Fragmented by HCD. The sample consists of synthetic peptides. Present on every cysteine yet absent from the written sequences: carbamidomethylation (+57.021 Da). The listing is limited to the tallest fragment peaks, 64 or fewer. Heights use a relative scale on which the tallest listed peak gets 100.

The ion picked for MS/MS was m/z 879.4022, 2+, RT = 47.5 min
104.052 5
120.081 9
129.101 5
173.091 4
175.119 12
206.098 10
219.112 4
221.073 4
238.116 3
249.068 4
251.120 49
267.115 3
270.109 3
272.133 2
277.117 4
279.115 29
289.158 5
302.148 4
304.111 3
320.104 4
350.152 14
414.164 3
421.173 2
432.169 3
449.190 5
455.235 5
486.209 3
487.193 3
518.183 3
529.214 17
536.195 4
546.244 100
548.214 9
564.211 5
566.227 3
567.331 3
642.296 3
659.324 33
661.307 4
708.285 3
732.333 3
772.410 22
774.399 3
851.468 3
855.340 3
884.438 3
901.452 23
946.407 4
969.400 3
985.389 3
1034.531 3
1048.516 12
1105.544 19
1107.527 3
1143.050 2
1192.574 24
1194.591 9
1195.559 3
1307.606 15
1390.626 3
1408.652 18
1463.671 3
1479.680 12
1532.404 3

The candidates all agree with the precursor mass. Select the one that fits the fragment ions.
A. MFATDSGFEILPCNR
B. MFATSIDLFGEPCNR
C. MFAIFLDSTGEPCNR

Chosen: A (MFATDSGFEILPCNR). How many b and y ions match? 16 for A, 9 for B and 8 for C.

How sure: confident, 99%
Fragment ions: 175.119 y1; 289.158 y2; 449.190 y3; 546.244 y4; 659.324 y5; 772.410 y6; 901.452 y7; 1048.516 y8; 1105.544 y9; 1192.574 y10; 1307.606 y11; 1408.652 y12; 1479.680 y13; 279.115 b2; 350.152 b3; 566.227 b5; 272.133 y2-NH3; 432.169 y3-NH3; 529.214 y4-NH3; 642.296 y5-NH3; 884.438 y7-NH3; 1390.626 y12-H2O; 548.214 b5-H2O; 251.120 a2; 173.091 internal AT; 219.112 internal FA; 277.117 internal FE; 304.111 internal TDS; 421.173 internal SGFE; 104.052 immonium M; 120.081 immonium F